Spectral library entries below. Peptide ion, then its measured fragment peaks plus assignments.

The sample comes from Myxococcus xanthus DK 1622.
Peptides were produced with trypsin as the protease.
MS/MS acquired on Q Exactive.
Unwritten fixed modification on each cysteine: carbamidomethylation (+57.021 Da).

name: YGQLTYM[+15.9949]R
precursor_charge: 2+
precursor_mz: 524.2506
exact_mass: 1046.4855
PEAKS
Peak: 74.061 / 9 (Imm-T) | Peak: 84.045 / 15 (Imm-Q-NH3) | Peak: 84.081 / 11 | Peak: 86.097 / 100 (Imm-L/I) | Peak: 101.071 / 38 (Imm-Q) | Peak: 102.055 / 8 | Peak: 110.072 / 16 | Peak: 120.081 / 7 | Peak: 129.102 / 24 | Peak: 136.076 / 93 (Imm-Y)
Peak: 141.102 / 5 | Peak: 143.118 / 4 | Peak: 147.113 / 6 | Peak: 155.081 / 5 | Peak: 157.134 / 9 | Peak: 158.092 / 5 (y1-NH3) | Peak: 169.097 / 4 | Peak: 173.092 / 10 | Peak: 173.128 / 4 | Peak: 175.119 / 27 (y1)
Peak: 181.097 / 7 | Peak: 183.149 / 5 | Peak: 185.129 / 8 | Peak: 186.087 / 7 (internal GQ) | Peak: 193.097 / 6 (a2) | Peak: 197.128 / 8 | Peak: 199.108 / 8 | Peak: 201.087 / 11 | Peak: 201.123 / 4 | Peak: 203.103 / 4
Peak: 209.091 / 9 | Peak: 218.059 / 9 | Peak: 221.092 / 11 (b2) | Peak: 227.103 / 7 | Peak: 231.097 / 5 | Peak: 238.118 / 7 | Peak: 249.160 / 6 | Peak: 274.187 / 5 | Peak: 294.181 / 10 | Peak: 316.155 / 5
Peak: 318.159 / 6 | Peak: 318.662 / 9 | Peak: 331.144 / 8 (b3-H2O) | Peak: 349.151 / 13 (b3) | Peak: 405.201 / 5 (y6-H2O^2) | Peak: 409.219 / 5 | Peak: 421.218 / 5 (y3-CH4SO) | Peak: 443.242 / 5 | Peak: 485.219 / 7 (y3) | Peak: 522.267 / 18 (y4-CH4SO)
Peak: 586.266 / 15 (y4) | Peak: 588.305 / 4 | Peak: 617.336 / 11 | Peak: 635.334 / 20 | Peak: 636.316 / 27 | Peak: 687.375 / 4 | Peak: 699.348 / 11 (y5) | Peak: 706.354 / 4 | Peak: 707.354 / 9 | Peak: 716.404 / 7
Peak: 788.426 / 4 | Peak: 799.397 / 5 | Peak: 820.434 / 16 (y7-CH4SO) | Peak: 884.429 / 9 (y7)
END
Probability: 0.99

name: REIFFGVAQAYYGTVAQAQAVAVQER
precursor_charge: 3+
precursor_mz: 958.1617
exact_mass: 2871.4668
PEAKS
Peak: 200.103 / 42 (internal AQ) | Peak: 227.376 / 8 | Peak: 240.134 / 8 | Peak: 260.106 / 6 | Peak: 261.158 / 6 (internal IF) | Peak: 271.140 / 23 (internal AQA) | Peak: 284.186 / 9 | Peak: 294.144 / 9 | Peak: 299.137 / 5 | Peak: 299.171 / 7 (internal VAQ)
Peak: 304.128 / 22 | Peak: 304.160 / 7 (y2) | Peak: 311.134 / 9 | Peak: 399.233 / 6 (b3) | Peak: 425.237 / 6 (b7^2) | Peak: 432.218 / 27 (y3) | Peak: 458.298 / 9 | Peak: 460.756 / 6 (b8^2) | Peak: 487.263 / 6 | Peak: 524.782 / 11 (b9^2)
Peak: 531.288 / 29 (y4) | Peak: 547.309 / 6 | Peak: 560.300 / 37 (b10^2) | Peak: 585.293 / 6 (y5-NH3) | Peak: 602.326 / 66 (y5) | Peak: 693.372 / 10 (b5) | Peak: 701.394 / 48 (y6) | Peak: 750.386 / 9 (b6) | Peak: 751.878 / 7 (b13^2) | Peak: 772.430 / 41 (y7)
Peak: 793.895 / 8 (b14-NH3^2) | Peak: 849.457 / 42 (b7) | Peak: 900.497 / 64 (y8) | Peak: 901.488 / 20 | Peak: 919.459 / 8 | Peak: 920.497 / 28 (b8) | Peak: 921.489 / 6 | Peak: 971.526 / 58 (y9) | Peak: 1048.560 / 23 (b9) | Peak: 1082.552 / 7 (y10-NH3)
Peak: 1099.583 / 48 (y10) | Peak: 1119.600 / 48 (b10) | Peak: 1158.610 / 7 | Peak: 1170.619 / 100 (y11) | Peak: 1269.681 / 18 (y12) | Peak: 1282.657 / 57 (b11) | Peak: 1427.752 / 25 (y14) | Peak: 1445.705 / 18 (b12) | Peak: 1446.705 / 20 (b12 isotope) | Peak: 1502.744 / 7 (b13)
Peak: 1503.713 / 8 | Peak: 1585.777 / 11 (b14-H2O) | Peak: 1586.741 / 8 (b14-NH3) | Peak: 1590.811 / 10 (y15) | Peak: 1702.861 / 8 (b15) | Peak: 1703.844 / 7
END
Probability: 0.99

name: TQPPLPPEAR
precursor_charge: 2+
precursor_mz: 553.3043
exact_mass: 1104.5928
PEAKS
Peak: 84.045 / 6 (Imm-E-H2O) | Peak: 84.081 / 6 | Peak: 86.097 / 21 (Imm-L/I) | Peak: 97.218 / 3 | Peak: 98.061 / 1 | Peak: 101.071 / 2 (Imm-Q) | Peak: 110.072 / 6 | Peak: 119.073 / 2 | Peak: 119.082 / 48 | Peak: 126.055 / 5
Peak: 129.102 / 6 | Peak: 141.066 / 1 | Peak: 147.113 / 2 | Peak: 158.093 / 1 (y1-NH3) | Peak: 159.076 / 1 | Peak: 167.117 / 4 (internal PP-CO) | Peak: 175.119 / 8 (y1) | Peak: 178.050 / 5 | Peak: 183.149 / 14 (internal PL-CO) | Peak: 185.091 / 1
Peak: 186.086 / 2 | Peak: 187.072 / 1 | Peak: 195.077 / 17 | Peak: 195.113 / 7 (internal PP) | Peak: 202.118 / 4 (a2) | Peak: 211.144 / 13 (internal PL) | Peak: 212.103 / 4 (b2-H2O) | Peak: 213.086 / 2 (b2-NH3) | Peak: 227.314 / 2 | Peak: 230.113 / 43 (b2)
Peak: 246.156 / 18 (y2) | Peak: 285.156 / 25 (y5^2) | Peak: 288.202 / 2 | Peak: 308.196 / 16 (internal PPL) | Peak: 324.156 / 1 (internal PPE) | Peak: 390.224 / 15 (y7^2) | Peak: 395.351 / 1 | Peak: 438.750 / 100 (y8^2) | Peak: 456.208 / 2 | Peak: 472.248 / 4 (y4)
Peak: 569.304 / 47 (y5) | Peak: 631.344 / 6 (internal PPLPPE) | Peak: 648.332 / 2 | Peak: 682.387 / 9 (y6) | Peak: 779.442 / 36 (y7) | Peak: 859.460 / 5 (y8-NH3) | Peak: 876.493 / 62 (y8)
END
Probability: 0.99